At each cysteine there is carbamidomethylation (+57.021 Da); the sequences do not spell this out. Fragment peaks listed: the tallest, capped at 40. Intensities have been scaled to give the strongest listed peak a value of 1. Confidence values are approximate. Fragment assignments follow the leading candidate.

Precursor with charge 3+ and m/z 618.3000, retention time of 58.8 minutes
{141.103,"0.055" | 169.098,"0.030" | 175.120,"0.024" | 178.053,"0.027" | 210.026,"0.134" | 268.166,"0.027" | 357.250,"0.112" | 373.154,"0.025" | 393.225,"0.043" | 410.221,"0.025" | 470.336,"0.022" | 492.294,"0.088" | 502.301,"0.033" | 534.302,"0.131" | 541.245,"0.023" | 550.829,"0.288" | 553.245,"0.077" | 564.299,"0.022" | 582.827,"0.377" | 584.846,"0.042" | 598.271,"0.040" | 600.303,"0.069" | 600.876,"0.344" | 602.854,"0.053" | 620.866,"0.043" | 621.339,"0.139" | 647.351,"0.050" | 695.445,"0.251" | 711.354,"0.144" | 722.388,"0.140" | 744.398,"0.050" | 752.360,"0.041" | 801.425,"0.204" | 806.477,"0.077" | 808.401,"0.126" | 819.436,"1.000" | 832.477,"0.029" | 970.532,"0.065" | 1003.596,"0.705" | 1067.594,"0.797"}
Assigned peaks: 175.120 y1; 393.225 y3; 492.294 y4; 621.339 y5; 722.388 y6; 819.436 y7; 410.221 y7^2; 801.425 y7-18; 268.166 b3-18
Sequences that fit:
1. ATLSQQGNSM[+15.9949]PTEVFAR, probability 90%
Modifications: oxidation on M10 | Chemical formula: C77H125N23O28S | Monoisotopic mass: 1851.8785 Da | Explained intensity: 28% | Cleavages seen: 6 of 16 | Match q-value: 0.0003 | Protein: Oxidoreductase (CHLRE_12g559350v5, A0A2K3D5K8) | Protein positions: 218-234 | Species: Chlamydomonas reinhardtii | Precursor neutral mass: 1851.878 Da | Residues whose order the peaks leave open: A1-M10, F15-A16

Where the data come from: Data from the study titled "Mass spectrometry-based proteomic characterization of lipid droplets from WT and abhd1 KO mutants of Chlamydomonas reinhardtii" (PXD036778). This sample is of Chlamydomonas reinhardtii origin. Lipid droplets were isolated from nitrogen-starved Chlamydomonas reinhardtii wild type and two abhd1 insertional knockout mutants. Label-free proteomics compares the LD protein composition between the mutants and wild type, with three replicates each. The sample: material: isolated lipid droplets; treatment: nitrogen starvation; genotype: abhd1-1 knockout. The protease used was trypsin. The data come from Q Exactive HF.